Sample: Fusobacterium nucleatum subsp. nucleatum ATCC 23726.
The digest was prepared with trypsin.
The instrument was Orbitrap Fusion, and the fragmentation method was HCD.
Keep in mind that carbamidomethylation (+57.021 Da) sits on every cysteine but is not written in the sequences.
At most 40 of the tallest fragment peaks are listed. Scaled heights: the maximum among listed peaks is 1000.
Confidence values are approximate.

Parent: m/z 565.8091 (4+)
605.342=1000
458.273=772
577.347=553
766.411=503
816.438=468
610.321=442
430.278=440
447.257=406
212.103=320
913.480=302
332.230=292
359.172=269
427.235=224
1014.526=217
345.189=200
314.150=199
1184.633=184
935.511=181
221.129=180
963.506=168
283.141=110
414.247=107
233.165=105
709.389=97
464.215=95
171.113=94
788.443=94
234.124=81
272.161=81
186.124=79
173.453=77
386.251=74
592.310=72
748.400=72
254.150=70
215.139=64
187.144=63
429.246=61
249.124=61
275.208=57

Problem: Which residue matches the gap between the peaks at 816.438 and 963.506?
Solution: The difference is 147.068, which corresponds to phenylalanine (F), residue mass 147.068.

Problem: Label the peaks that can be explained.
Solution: 275.21 -> y(2)+ | 332.23 -> y(3)+ | 447.26 -> y(4)+ | 610.32 -> y(5)+ | 709.39 -> y(6)+ | 766.41 -> y(7)+ | 913.48 -> y(8)+ | 1014.53 -> y(9)+ | 1184.63 -> y(11)+ | 345.19 -> b(3)+ | 458.27 -> b(4)+ | 605.34 -> b(5)+ | 816.44 -> b(7)+ | 963.51 -> b(8)+ | 429.25 -> y(4)-H2O+ | 221.13 -> b(4)-NH3++ | 430.28 -> a(4)+ | 577.35 -> a(5)+ | 788.44 -> a(7)+ | 935.51 -> a(8)+ | 171.11 -> internal-IG | 186.12 -> internal-GK | 187.14 -> internal-TI-CO | 212.10 -> internal-PN | 215.14 -> internal-TI | 249.12 -> internal-TF | 254.15 -> internal-GLT-H2O | 272.16 -> internal-GLT | 359.17 -> internal-FPN | 464.22 -> internal-YN[+0.9840]GK

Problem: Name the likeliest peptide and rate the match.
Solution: RSTIFPNFIGLTFGVYN[+0.9840]GKK (99%)

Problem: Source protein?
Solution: Small ribosomal subunit protein uS19 (rpsS, Q8RIF9), residues 38 to 57.